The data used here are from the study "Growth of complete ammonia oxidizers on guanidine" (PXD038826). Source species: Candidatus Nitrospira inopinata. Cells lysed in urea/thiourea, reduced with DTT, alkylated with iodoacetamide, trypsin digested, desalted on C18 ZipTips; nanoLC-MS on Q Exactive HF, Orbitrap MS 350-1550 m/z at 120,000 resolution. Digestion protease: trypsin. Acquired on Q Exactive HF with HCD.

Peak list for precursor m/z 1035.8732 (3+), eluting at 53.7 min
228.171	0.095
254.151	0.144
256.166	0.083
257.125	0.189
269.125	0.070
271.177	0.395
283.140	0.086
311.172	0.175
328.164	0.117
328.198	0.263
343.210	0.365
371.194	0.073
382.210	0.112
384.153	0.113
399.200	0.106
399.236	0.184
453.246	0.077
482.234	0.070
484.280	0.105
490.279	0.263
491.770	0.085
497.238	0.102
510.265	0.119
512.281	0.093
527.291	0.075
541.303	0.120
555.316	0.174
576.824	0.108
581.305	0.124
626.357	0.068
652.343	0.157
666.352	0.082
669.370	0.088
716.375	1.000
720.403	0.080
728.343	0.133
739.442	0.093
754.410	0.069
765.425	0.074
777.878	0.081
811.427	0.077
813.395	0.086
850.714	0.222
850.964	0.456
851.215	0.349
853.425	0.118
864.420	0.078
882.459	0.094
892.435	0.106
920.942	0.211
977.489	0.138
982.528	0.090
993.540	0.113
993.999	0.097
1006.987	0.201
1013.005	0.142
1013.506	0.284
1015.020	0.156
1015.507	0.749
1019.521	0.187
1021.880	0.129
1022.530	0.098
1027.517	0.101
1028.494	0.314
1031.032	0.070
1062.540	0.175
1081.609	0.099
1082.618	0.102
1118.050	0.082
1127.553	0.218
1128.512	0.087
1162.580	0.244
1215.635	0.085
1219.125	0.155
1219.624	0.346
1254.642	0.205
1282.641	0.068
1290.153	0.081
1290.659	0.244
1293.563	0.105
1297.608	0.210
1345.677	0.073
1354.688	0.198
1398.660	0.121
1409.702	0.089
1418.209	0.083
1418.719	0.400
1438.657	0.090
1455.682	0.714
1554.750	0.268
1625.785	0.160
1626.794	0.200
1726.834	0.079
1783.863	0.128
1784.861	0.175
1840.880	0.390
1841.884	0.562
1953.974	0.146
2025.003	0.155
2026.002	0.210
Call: VK(+43.01)GAQAALAEVALGGTAVGTGLNC(+57.02)HPEFPAR - very likely
Formula: C134H217N41O42S
Precursor error: +4.9 ppm
Matched intensity: 65%
Protein match: Fumarate hydratase class II (fumC, A0A0S4KRS4)
Organism: Candidatus Nitrospira
Precursor neutral mass: 3104.598 Da
Peak annotations: 254.151 b2-NH3 | 256.166 internal-AAL | 257.125 internal-GAQ | 271.177 b2 | 311.172 b3-NH3 | 328.164 internal-GAQA | 328.198 b3 | 343.210 y3 | 371.194 internal-AEVA | 382.210 b4-NH3 | 399.236 b4 | 490.279 y4 | 491.770 b10^2+ | 510.265 b5-NH3 | 527.291 b5 | 541.303 b11^2+ | 576.824 b12^2+ | 581.305 b6-NH3 | 652.343 b7-NH3 | 669.370 b7 | 716.375 y6 | 728.343 y13^2+ | 765.425 b8-NH3 | 777.878 y14^2+ | 813.395 y15^2+ | 853.425 y7 | 892.435 y17^2+ | 920.942 y18^2+ | 977.489 y19^2+ | 982.528 b10 | 1013.005 y20^2+ | 1013.506 y20^2+ isotope | 1062.540 y21^2+ | 1081.609 b11 | 1082.618 b11 isotope | 1118.050 y22-H2O^2+ | 1162.580 y23^2+ | 1219.125 y24^2+ | 1219.624 y24^2+ isotope | 1254.642 y25^2+ | 1290.153 y26^2+ | 1290.659 y26^2+ isotope | 1297.608 y11 | 1345.677 y27-NH3^2+ | 1398.660 y12 | 1409.702 y29-NH3^2+ | 1418.209 y29^2+ | 1438.657 y13-NH3 | 1455.682 y13 | 1554.750 y14 | 1625.785 y15 | 1626.794 y15 isotope | 1726.834 y16 | 1783.863 y17 | 1784.861 y17 isotope | 1840.880 y18 | 1841.884 y18 isotope | 1953.974 y19 | 2025.003 y20 | 2026.002 y20 isotope